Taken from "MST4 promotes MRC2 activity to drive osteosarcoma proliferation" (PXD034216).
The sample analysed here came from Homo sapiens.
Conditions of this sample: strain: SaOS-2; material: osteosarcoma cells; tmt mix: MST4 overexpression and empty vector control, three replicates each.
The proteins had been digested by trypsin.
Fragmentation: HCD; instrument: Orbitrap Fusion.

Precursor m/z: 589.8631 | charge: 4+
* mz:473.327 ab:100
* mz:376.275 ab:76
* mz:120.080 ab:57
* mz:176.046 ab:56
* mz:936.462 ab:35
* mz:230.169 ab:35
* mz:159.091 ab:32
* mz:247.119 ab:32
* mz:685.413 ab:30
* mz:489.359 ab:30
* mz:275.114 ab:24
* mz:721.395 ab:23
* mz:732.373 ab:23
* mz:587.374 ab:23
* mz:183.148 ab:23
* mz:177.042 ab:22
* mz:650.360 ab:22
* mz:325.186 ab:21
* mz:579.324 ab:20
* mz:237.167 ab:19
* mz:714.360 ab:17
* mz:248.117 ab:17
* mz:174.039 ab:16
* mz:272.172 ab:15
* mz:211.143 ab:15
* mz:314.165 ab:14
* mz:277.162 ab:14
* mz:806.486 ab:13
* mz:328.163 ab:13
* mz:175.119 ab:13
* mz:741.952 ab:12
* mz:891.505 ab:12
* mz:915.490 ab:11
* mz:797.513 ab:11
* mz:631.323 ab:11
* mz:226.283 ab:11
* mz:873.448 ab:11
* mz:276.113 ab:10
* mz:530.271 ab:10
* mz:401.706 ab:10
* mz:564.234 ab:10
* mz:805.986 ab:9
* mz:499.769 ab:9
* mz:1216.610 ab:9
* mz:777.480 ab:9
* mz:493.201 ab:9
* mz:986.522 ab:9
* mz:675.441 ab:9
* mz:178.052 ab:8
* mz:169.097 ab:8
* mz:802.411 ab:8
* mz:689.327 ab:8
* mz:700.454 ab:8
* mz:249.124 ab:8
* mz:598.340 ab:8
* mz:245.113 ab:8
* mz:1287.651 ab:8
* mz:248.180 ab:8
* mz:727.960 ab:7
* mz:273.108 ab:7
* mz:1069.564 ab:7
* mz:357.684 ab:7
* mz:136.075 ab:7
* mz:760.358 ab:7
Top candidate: (+229.16)-LGK(+229.16)PGLGGSSGLAGAWLK(+229.16) (0.90)
Theoretical neutral mass: 2355.4247 Da; Error: -0.6 ppm; Share of listed intensity explained: 22%; Organism: Homo sapiens; Order not shown by the fragments: L1-G11
Annotation:
* mz:473.327 ab:100 <?>
* mz:376.275 ab:76 <y1>
* mz:120.080 ab:57 <?>
* mz:176.046 ab:56 <?>
* mz:936.462 ab:35 <?>
* mz:230.169 ab:35 <cleaved tag>
* mz:159.091 ab:32 <immonium W>
* mz:247.119 ab:32 <?>
* mz:685.413 ab:30 <b11(2+)>
* mz:489.359 ab:30 <y2>
* mz:275.114 ab:24 <?>
* mz:721.395 ab:23 <?>
* mz:732.373 ab:23 <?>
* mz:587.374 ab:23 <?>
* mz:183.148 ab:23 <?>
* mz:177.042 ab:22 <?>
* mz:650.360 ab:22 <?>
* mz:325.186 ab:21 <?>
* mz:579.324 ab:20 <?>
* mz:237.167 ab:19 <?>
* mz:714.360 ab:17 <?>
* mz:248.117 ab:17 <?>
* mz:174.039 ab:16 <?>
* mz:272.172 ab:15 <?>
* mz:211.143 ab:15 <?>
* mz:314.165 ab:14 <?>
* mz:277.162 ab:14 <?>
* mz:806.486 ab:13 <b14(2+)+i>
* mz:328.163 ab:13 <?>
* mz:175.119 ab:13 <?>
* mz:741.952 ab:12 <b12(2+)>
* mz:891.505 ab:12 <?>
* mz:915.490 ab:11 <?>
* mz:797.513 ab:11 <?>
* mz:631.323 ab:11 <?>
* mz:226.283 ab:11 <?>
* mz:873.448 ab:11 <?>
* mz:276.113 ab:10 <?>
* mz:530.271 ab:10 <?>
* mz:401.706 ab:10 <?>
* mz:564.234 ab:10 <?>
* mz:805.986 ab:9 <b14(2+)>
* mz:499.769 ab:9 <?>
* mz:1216.610 ab:9 <?>
* mz:777.480 ab:9 <b13(2+)>
* mz:493.201 ab:9 <?>
* mz:986.522 ab:9 <?>
* mz:675.441 ab:9 <y3>
* mz:178.052 ab:8 <?>
* mz:169.097 ab:8 <?>
* mz:802.411 ab:8 <?>
* mz:689.327 ab:8 <?>
* mz:700.454 ab:8 <?>
* mz:249.124 ab:8 <?>
* mz:598.340 ab:8 <?>
* mz:245.113 ab:8 <?>
* mz:1287.651 ab:8 <?>
* mz:248.180 ab:8 <?>
* mz:727.960 ab:7 <?>
* mz:273.108 ab:7 <?>
* mz:1069.564 ab:7 <?>
* mz:357.684 ab:7 <?>
* mz:136.075 ab:7 <?>
* mz:760.358 ab:7 <?>